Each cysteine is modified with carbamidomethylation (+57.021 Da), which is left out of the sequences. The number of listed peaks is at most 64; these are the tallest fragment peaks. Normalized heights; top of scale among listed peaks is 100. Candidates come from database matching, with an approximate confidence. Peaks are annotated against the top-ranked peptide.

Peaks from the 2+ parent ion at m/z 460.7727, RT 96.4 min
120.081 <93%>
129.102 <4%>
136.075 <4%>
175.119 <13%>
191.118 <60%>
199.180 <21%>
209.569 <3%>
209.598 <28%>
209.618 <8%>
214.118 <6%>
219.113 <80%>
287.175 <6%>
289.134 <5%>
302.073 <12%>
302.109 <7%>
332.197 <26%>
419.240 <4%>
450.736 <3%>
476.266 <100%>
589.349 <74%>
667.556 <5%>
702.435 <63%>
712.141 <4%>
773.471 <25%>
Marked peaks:
m/z 476.266: y4
m/z 120.081: Imm-F
m/z 219.113: b2
m/z 589.349: y5
m/z 702.435: y6
m/z 191.118: a2
m/z 332.197: b3
m/z 773.471: y7
m/z 175.119: y1
m/z 289.134: y2-NH3
m/z 419.240: y3
Assignment: FALIGLMR
Posterior probability: 99%
Molecular formula: C43H73N11O9S; Mass error: -0.5 ppm; Explained intensity: 83%; Bonds covered: 6 of 7; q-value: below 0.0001; Order not shown by the fragments: L6-M7

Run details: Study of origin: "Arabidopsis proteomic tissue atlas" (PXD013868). The sample under study is from Arabidopsis thaliana. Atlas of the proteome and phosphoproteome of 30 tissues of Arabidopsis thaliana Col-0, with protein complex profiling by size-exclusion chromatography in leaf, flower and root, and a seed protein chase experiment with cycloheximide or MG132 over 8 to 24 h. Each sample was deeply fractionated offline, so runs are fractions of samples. Enzyme: trypsin. Fragment spectra were generated by HCD and measured on Q Exactive HF.